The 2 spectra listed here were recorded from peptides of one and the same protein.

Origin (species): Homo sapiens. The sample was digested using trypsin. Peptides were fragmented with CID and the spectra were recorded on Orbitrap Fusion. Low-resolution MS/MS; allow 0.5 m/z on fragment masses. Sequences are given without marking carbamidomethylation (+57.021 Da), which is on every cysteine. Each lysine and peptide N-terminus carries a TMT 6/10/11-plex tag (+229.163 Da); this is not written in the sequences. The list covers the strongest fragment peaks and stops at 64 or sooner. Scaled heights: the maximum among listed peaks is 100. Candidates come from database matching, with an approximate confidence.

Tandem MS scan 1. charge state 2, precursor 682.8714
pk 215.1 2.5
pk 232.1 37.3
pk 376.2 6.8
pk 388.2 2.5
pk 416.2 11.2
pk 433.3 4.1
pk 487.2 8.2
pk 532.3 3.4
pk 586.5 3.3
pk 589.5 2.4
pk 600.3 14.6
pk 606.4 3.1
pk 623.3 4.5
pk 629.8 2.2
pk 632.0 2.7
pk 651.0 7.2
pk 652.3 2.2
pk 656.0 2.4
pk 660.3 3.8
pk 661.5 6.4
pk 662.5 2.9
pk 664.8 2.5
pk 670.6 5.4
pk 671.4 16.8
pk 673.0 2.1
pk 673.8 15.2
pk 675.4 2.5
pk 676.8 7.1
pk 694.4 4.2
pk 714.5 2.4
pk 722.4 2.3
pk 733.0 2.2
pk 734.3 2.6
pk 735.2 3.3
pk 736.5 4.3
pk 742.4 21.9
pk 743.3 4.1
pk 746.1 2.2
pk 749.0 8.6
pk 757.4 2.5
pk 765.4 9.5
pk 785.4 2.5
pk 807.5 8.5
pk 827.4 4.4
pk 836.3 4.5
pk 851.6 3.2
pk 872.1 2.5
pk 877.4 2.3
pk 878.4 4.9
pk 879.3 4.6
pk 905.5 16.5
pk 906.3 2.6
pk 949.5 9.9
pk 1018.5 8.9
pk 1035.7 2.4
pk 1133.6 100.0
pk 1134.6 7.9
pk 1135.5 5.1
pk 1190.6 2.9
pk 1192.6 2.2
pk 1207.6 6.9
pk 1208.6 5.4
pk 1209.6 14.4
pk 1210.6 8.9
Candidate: GEALAAYLDGR
Reliability: almost certain
Assigned peaks:
pk 215.1 2.5 = y2-17
pk 232.1 37.3 = y2
pk 376.2 6.8 = unassigned
pk 388.2 2.5 = a2
pk 416.2 11.2 = b2
pk 433.3 4.1 = unassigned
pk 487.2 8.2 = b3
pk 532.3 3.4 = unassigned
pk 586.5 3.3 = unassigned
pk 589.5 2.4 = unassigned
pk 600.3 14.6 = b4
pk 606.4 3.1 = y5-17
pk 623.3 4.5 = y5
pk 629.8 2.2 = unassigned
pk 632.0 2.7 = unassigned
pk 651.0 7.2 = unassigned
pk 652.3 2.2 = unassigned
pk 656.0 2.4 = unassigned
pk 660.3 3.8 = unassigned
pk 661.5 6.4 = unassigned
pk 662.5 2.9 = unassigned
pk 664.8 2.5 = unassigned
pk 670.6 5.4 = unassigned
pk 671.4 16.8 = b5
pk 673.0 2.1 = unassigned
pk 673.8 15.2 = precursor-18^2
pk 675.4 2.5 = unassigned
pk 676.8 7.1 = unassigned
pk 694.4 4.2 = y6
pk 714.5 2.4 = unassigned
pk 722.4 2.3 = unassigned
pk 733.0 2.2 = unassigned
pk 734.3 2.6 = unassigned
pk 735.2 3.3 = unassigned
pk 736.5 4.3 = unassigned
pk 742.4 21.9 = b6
pk 743.3 4.1 = b6+i
pk 746.1 2.2 = unassigned
pk 749.0 8.6 = unassigned
pk 757.4 2.5 = unassigned
pk 765.4 9.5 = y7
pk 785.4 2.5 = unassigned
pk 807.5 8.5 = unassigned
pk 827.4 4.4 = unassigned
pk 836.3 4.5 = unassigned
pk 851.6 3.2 = unassigned
pk 872.1 2.5 = unassigned
pk 877.4 2.3 = unassigned
pk 878.4 4.9 = y8
pk 879.3 4.6 = unassigned
pk 905.5 16.5 = b7
pk 906.3 2.6 = b7+i
pk 949.5 9.9 = y9
pk 1018.5 8.9 = b8
pk 1035.7 2.4 = unassigned
pk 1133.6 100.0 = b9
pk 1134.6 7.9 = b9+i
pk 1135.5 5.1 = unassigned
pk 1190.6 2.9 = b10
pk 1192.6 2.2 = unassigned
pk 1207.6 6.9 = unassigned
pk 1208.6 5.4 = unassigned
pk 1209.6 14.4 = unassigned
pk 1210.6 8.9 = unassigned

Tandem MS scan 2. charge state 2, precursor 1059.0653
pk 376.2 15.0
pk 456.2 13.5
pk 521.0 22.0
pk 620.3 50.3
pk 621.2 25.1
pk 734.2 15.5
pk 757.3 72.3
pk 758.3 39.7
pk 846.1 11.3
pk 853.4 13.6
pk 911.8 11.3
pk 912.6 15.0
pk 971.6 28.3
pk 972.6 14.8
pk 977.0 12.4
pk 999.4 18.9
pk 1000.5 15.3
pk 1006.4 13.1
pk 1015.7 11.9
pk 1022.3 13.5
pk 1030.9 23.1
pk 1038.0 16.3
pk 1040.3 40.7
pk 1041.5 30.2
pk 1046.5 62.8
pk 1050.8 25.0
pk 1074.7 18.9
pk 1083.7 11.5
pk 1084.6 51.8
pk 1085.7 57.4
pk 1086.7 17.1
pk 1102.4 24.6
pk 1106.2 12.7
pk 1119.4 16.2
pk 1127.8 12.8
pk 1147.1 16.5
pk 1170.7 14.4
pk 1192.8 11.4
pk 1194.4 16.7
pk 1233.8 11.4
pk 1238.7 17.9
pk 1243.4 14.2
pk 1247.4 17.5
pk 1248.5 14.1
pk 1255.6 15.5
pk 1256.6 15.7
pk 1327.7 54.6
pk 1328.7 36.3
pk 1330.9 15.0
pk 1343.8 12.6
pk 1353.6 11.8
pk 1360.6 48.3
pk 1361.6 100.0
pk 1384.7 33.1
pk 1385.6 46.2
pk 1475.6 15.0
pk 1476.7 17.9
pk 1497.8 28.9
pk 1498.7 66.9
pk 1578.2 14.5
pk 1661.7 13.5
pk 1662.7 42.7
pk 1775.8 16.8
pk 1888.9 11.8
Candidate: LLWDLEQQELPANYR
Reliability: almost certain
Assigned peaks:
pk 376.2 15.0 = unassigned
pk 456.2 13.5 = b2
pk 521.0 22.0 = unassigned
pk 620.3 50.3 = y5
pk 621.2 25.1 = y5+i
pk 734.2 15.5 = unassigned
pk 757.3 72.3 = b4
pk 758.3 39.7 = b4+i
pk 846.1 11.3 = unassigned
pk 853.4 13.6 = unassigned
pk 911.8 11.3 = unassigned
pk 912.6 15.0 = unassigned
pk 971.6 28.3 = a6
pk 972.6 14.8 = unassigned
pk 977.0 12.4 = unassigned
pk 999.4 18.9 = b6
pk 1000.5 15.3 = b6+i
pk 1006.4 13.1 = unassigned
pk 1015.7 11.9 = unassigned
pk 1022.3 13.5 = unassigned
pk 1030.9 23.1 = unassigned
pk 1038.0 16.3 = unassigned
pk 1040.3 40.7 = unassigned
pk 1041.5 30.2 = unassigned
pk 1046.5 62.8 = unassigned
pk 1050.8 25.0 = unassigned
pk 1074.7 18.9 = unassigned
pk 1083.7 11.5 = unassigned
pk 1084.6 51.8 = unassigned
pk 1085.7 57.4 = unassigned
pk 1086.7 17.1 = unassigned
pk 1102.4 24.6 = unassigned
pk 1106.2 12.7 = unassigned
pk 1119.4 16.2 = unassigned
pk 1127.8 12.8 = unassigned
pk 1147.1 16.5 = unassigned
pk 1170.7 14.4 = unassigned
pk 1192.8 11.4 = unassigned
pk 1194.4 16.7 = unassigned
pk 1233.8 11.4 = unassigned
pk 1238.7 17.9 = b8-17
pk 1243.4 14.2 = unassigned
pk 1247.4 17.5 = unassigned
pk 1248.5 14.1 = unassigned
pk 1255.6 15.5 = b8
pk 1256.6 15.7 = unassigned
pk 1327.7 54.6 = unassigned
pk 1328.7 36.3 = unassigned
pk 1330.9 15.0 = unassigned
pk 1343.8 12.6 = unassigned
pk 1353.6 11.8 = unassigned
pk 1360.6 48.3 = y11
pk 1361.6 100.0 = unassigned
pk 1384.7 33.1 = b9
pk 1385.6 46.2 = unassigned
pk 1475.6 15.0 = y12
pk 1476.7 17.9 = unassigned
pk 1497.8 28.9 = b10
pk 1498.7 66.9 = unassigned
pk 1578.2 14.5 = unassigned
pk 1661.7 13.5 = y13
pk 1662.7 42.7 = unassigned
pk 1775.8 16.8 = unassigned
pk 1888.9 11.8 = unassigned

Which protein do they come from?
Ras-interacting protein 1 (RASIP1, Q5U651).

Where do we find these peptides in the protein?
GEALAAYLDGR (531-541), LLWDLEQQELPANYR (940-954).

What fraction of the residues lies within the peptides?
26 of the 963 residues, or 3%.